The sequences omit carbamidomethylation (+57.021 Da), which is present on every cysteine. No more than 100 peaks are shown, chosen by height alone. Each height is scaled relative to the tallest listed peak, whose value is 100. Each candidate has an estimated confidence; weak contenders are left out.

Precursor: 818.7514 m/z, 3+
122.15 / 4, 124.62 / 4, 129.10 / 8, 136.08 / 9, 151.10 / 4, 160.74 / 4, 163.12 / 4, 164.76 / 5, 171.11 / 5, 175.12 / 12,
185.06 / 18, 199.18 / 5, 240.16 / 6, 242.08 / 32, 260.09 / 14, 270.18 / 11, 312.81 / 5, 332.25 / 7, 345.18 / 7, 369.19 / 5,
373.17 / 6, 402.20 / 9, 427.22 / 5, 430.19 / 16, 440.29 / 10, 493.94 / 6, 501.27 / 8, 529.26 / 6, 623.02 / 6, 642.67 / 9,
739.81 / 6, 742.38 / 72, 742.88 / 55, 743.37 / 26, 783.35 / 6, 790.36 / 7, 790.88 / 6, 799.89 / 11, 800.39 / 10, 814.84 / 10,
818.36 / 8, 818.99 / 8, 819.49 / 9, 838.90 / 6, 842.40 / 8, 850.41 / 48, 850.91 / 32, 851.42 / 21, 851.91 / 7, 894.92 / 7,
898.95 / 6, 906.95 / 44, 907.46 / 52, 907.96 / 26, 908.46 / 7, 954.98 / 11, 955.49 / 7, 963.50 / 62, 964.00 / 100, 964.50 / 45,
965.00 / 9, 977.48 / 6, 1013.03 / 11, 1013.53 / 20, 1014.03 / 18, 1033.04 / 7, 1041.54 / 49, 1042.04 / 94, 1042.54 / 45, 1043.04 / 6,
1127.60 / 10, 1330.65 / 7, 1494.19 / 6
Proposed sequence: DSGLGVLITDHNVRETLAVCER
Certainty: strong, 90%
Chemical formula: C102H172N32O36S; Calculated monoisotopic mass: 2453.2333 Da; Error: -0.4 ppm; Bonds covered: 10 of 21; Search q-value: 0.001; From protein: Lipopolysaccharide export system ATP-binding protein LptB (lptB, P0A9V3); Protein positions: 185-206
Marked peaks:
y1	175.12
y8	977.48
y12 2+	742.38
y13 2+	799.89
y14 2+	850.41
y15 2+	906.95
y16 2+	963.50
y17 2+	1013.03
y18 2+	1041.54
b3	260.09
b4	373.17
b5	430.19
b6	529.26
y13-H2O 2+	790.88
y16-NH3 2+	954.98
y18-NH3 2+	1033.04
b2-H2O	185.06
b3-H2O	242.08
a4	345.18
a5	402.20
a6	501.27
int(GL)	171.11
int(LGV)	270.18
y12 2+ 13C	742.88
y12 2+ 13C2	743.37
y13 2+ 13C	800.39
y14 2+ 13C	850.91
y14 2+ 13C2	851.42
y14 2+ 13C3	851.91
y15 2+ 13C	907.46
y15 2+ 13C2	907.96
y15 2+ 13C3	908.46
y16-NH3 2+ 13C	955.49
y16 2+ 13C	964.00
y16 2+ 13C2	964.50
y16 2+ 13C3	965.00
y17 2+ 13C	1013.53
y17 2+ 13C2	1014.03
y18 2+ 13C	1042.04
y18 2+ 13C2	1042.54
y18 2+ 13C3	1043.04

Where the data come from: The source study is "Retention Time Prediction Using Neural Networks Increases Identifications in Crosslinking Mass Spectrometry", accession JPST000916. The sample was prepared from Escherichia coli. Sample details: material: Fanconi anaemia monoubiquitin ligase complex; extract: SCX fractionation; fraction: SCX 17. Proteolytic enzyme: trypsin. Which instrument? Q Exactive.